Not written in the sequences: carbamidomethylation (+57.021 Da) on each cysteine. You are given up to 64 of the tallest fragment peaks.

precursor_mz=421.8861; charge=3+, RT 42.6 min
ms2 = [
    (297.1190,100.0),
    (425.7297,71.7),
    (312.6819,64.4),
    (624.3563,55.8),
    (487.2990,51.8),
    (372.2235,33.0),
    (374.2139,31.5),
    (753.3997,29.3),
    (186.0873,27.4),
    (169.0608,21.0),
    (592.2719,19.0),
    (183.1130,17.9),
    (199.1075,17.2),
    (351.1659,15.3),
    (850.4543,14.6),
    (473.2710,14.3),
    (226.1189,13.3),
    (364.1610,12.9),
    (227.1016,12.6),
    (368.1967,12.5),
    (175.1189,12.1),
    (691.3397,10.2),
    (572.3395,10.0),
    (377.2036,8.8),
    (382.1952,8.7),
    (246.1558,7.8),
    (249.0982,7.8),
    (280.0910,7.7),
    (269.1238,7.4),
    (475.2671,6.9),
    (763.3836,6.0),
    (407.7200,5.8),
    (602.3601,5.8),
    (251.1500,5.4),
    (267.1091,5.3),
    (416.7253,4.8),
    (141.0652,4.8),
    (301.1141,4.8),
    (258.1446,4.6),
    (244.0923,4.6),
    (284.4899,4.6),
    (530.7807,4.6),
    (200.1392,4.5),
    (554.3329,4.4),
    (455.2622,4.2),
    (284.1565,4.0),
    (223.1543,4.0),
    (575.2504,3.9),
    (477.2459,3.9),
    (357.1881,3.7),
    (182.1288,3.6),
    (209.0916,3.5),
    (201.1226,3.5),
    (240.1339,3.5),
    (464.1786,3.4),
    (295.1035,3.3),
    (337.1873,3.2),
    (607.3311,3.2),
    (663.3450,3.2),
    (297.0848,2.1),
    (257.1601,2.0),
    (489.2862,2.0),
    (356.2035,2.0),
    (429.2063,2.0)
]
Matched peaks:
- 175.12: y1 +R
- 246.16: y2 +A
- 374.21: y3 +Q
- 487.30: y4 +I
- 624.36: y5 +H
- 312.68: y5(2+)
- 753.40: y6 +E
- 377.20: y6(2+)
- 850.45: y7 +P
- 425.73: y7(2+)
- 475.27: y8(2+) +V
- 356.20: y3-H2O
- 357.19: y3-NH3
- 607.33: y5-NH3
- 368.20: y6-H2O(2+)
- 416.73: y7-H2O(2+)
- 530.78: y9-NH3(2+)
- 169.06: b2-H2O
- 297.12: b3-H2O
- 186.09: internal GQ
- 199.11: internal PE-CO
- 209.09: internal PE-H2O
- 223.15: internal HI-CO
- 227.10: internal PE
- 249.10: internal EH-H2O
- 251.15: internal HI
- 267.11: internal EH
- 364.16: internal PEH
- 477.25: internal PEHI
Proposed peptides:
1) EGQVPEHIQAR (confidence 99%)
Mods: none
Elemental formula: C53H86N18O18
Monoisotopic mass: 1262.6367 Da
Precursor mass error: -0.2 ppm
Share of listed intensity explained: 71%
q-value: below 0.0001
Protein match: Uncharacterized protein (B9G79_15585, A0A1Z3NBN6)
Species: Bdellovibrio bacteriovorus
Observed mass: 1262.636 Da
Another precursor seems to contribute: KNEGYVVTPQK, charge 3, m/z 421.56; its peaks: y3 372.22, b4 429.21, y4 473.27, y5 572.34, b5 592.27, b6 691.34

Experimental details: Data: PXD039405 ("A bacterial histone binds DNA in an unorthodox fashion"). Proteins were digested with trypsin. Acquired with HCD fragmentation.